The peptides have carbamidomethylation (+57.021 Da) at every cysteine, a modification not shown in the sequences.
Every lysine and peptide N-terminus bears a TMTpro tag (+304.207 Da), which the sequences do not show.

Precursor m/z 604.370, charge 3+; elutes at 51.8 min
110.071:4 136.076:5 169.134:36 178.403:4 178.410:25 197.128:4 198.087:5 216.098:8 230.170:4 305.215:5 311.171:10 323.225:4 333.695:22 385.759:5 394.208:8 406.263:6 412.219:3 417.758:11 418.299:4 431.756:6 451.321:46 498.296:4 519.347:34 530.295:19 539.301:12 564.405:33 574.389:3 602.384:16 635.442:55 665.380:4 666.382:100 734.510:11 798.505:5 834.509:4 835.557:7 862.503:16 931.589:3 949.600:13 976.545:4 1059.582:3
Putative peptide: TLM[Oxidation]PVNTVALK
Certainty: 0.99
Calculated monoisotopic mass: 1810.0883 Da | Share of listed intensity explained: 75% | Bond coverage: 9 of 10 | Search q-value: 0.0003 | Neutral mass: 1810.088 Da | Peptide ends: one end was not made by the enzyme | Order taken from the database: P4-V5
Interpreted peaks:
PV-CO internal	169.134
PV internal	197.128
NT-H2O internal	198.087
NT internal	216.098
intact tag	305.215
PVN internal	311.171
b1	406.263
PVNT internal	412.219
y1	451.321
b2	519.347
y2	564.405
b3-CH4SO	602.384
y3	635.442
b3	666.382
y4	734.510
b5-CH4SO	798.505
a5	834.509
y5	835.557
b5	862.503
y6-H2O	931.589
y6	949.600
b6	976.545
b7-H2O	1059.582

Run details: The origin of the sample is Homo sapiens. For digestion, trypsin was used. Fragmentation by HCD; spectra measured on Orbitrap Fusion Lumos.